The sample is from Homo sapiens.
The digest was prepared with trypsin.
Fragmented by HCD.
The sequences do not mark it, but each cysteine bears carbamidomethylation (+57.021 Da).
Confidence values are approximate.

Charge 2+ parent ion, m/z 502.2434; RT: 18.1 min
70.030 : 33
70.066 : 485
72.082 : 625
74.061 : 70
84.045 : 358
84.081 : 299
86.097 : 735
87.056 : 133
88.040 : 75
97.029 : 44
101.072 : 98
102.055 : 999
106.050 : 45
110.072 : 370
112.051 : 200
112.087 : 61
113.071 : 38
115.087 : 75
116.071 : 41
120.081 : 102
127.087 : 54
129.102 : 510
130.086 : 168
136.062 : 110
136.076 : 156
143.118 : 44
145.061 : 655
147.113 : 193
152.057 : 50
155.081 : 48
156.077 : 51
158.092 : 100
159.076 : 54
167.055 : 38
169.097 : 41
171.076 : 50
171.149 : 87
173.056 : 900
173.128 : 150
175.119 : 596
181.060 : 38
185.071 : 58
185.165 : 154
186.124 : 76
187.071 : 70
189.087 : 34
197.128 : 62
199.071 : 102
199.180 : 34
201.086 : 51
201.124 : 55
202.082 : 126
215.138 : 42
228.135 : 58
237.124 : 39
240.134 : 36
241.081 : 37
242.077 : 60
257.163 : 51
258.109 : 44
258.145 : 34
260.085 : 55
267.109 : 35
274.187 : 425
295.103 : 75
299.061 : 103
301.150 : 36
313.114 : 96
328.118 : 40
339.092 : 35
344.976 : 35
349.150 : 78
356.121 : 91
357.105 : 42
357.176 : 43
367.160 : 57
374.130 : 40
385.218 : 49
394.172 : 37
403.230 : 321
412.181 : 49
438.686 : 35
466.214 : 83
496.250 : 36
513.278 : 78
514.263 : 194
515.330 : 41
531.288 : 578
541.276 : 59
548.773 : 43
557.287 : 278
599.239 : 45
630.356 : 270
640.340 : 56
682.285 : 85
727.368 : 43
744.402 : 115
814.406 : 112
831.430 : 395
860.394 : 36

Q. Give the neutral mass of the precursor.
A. (m/z − 1.00728) × 2 = 1002.472 Da.

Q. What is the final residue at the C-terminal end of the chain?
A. Arginine, symbol R.

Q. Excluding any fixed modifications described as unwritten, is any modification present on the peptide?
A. Affirmative: carbamylation on the N-terminus.

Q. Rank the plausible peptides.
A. [Carbamyl]-ESNVQEVR, 0.99

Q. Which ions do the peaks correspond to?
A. immonium V 72.082 | immonium E-18 84.045 | immonium N 87.056 | immonium Q 101.072 | immonium E 102.055 | immonium R-17 112.087 | a1 145.061 | y1-17 158.092 | b1 173.056 | y1 175.119 | b2-18 242.077 | y2-17 257.163 | b2 260.085 | y2 274.187 | internal SNV 301.150 | b3-18 356.121 | b3-17 357.105 | internal VQE 357.176 | b3 374.130 | y3-18 385.218 | y3 403.230 | y4-18 513.278 | y4-17 514.263 | y4 531.288 | y5 630.356 | y6-17 727.368 | y6 744.402 | y7-17 814.406 | y7 831.430